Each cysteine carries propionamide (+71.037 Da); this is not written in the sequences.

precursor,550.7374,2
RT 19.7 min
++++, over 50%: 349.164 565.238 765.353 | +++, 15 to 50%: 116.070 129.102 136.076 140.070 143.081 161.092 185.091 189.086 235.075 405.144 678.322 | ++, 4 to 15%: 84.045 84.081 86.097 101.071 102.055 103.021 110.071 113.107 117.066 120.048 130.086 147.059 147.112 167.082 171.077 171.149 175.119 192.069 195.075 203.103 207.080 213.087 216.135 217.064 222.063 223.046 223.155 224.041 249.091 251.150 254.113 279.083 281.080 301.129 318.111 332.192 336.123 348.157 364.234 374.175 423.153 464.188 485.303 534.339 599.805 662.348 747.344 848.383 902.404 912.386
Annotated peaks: 175.119 = y1, 349.164 = y2, 464.188 = y3, 565.238 = y4, 678.322 = y5, 765.353 = y6, 912.386 = y7, 189.086 = b2, 336.123 = b3, 423.153 = b4, 747.344 = y6-H2O, 374.175 = y6-H2O++, 171.077 = b2-H2O, 318.111 = b3-H2O, 405.144 = b4-H2O, 161.092 = a2, 207.080 = internal M[Oxidation]S-CO, 217.064 = internal M[Oxidation]S-H2O, 235.075 = internal M[Oxidation]S, 249.091 = internal TM[Oxidation], 348.157 = internal M[Oxidation]SI, 86.097 = immonium L/I
Peptide: STM[Oxidation]SITDCR (near certain, 99%)
Theoretical neutral mass: 1099.4638 Da
Precursor mass error: -3.2 ppm
Backbone bonds with an ion: 7 of 8
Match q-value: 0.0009
Protein's organism: Bos taurus
Measured neutral mass: 1099.460 Da
Specificity: one end was not made by the enzyme
Residues the ladder does not order: S1-T2

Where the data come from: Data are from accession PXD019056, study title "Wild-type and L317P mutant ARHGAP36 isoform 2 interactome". The biological source of the sample is Mus musculus. The sample: strain: NIH-3T3; material: fibroblast cells; treatment: retroviral transduction of ARHGAP36-LAP; time: 24 hours after transduction; medium: DMEM with 10% calf serum; extract: LAP tandem affinity purification (anti-GFP and S-protein beads), on-bead digest. Proteolysis: trypsin.